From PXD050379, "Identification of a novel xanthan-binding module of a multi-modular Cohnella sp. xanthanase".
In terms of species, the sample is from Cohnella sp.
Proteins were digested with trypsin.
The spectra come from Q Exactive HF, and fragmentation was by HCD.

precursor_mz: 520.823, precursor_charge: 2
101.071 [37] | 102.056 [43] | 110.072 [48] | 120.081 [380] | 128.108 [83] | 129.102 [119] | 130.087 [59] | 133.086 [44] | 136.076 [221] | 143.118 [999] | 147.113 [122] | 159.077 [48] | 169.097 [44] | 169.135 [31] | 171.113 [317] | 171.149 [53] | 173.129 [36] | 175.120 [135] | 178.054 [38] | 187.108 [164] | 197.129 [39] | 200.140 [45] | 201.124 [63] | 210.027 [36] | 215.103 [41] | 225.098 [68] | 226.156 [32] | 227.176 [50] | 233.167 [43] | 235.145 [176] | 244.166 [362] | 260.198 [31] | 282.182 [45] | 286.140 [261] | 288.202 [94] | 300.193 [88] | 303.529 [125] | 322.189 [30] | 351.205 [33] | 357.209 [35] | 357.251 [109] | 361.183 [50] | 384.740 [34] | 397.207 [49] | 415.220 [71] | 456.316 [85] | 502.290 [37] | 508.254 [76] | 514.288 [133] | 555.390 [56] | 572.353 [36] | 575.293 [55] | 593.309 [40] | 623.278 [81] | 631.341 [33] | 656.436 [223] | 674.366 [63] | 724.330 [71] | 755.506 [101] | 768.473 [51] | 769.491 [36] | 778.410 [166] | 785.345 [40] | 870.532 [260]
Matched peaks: 129.10 -> y1-H2O | 130.09 -> y1-NH3 | 143.12 -> a2 | 147.11 -> y1 | 171.11 -> b2 | 173.13 -> internal-VT-CO | 187.11 -> internal-DV-CO | 201.12 -> internal-VT | 215.10 -> internal-DV | 226.16 -> y2-H2O | 244.17 -> y2 | 282.18 -> internal-VTV-H2O | 286.14 -> b3 | 300.19 -> internal-VTV | 357.25 -> y3 | 415.22 -> internal-DVTV | 456.32 -> y4 | 555.39 -> y5 | 656.44 -> y6 | 755.51 -> y7 | 870.53 -> y8
Suggested sequence: GIDVTVVLPK
Est. probability: 99%
Formula: C48H85N11O14 | Calculated mass: 1039.6277 Da | Cleavages seen: 8 of 9 | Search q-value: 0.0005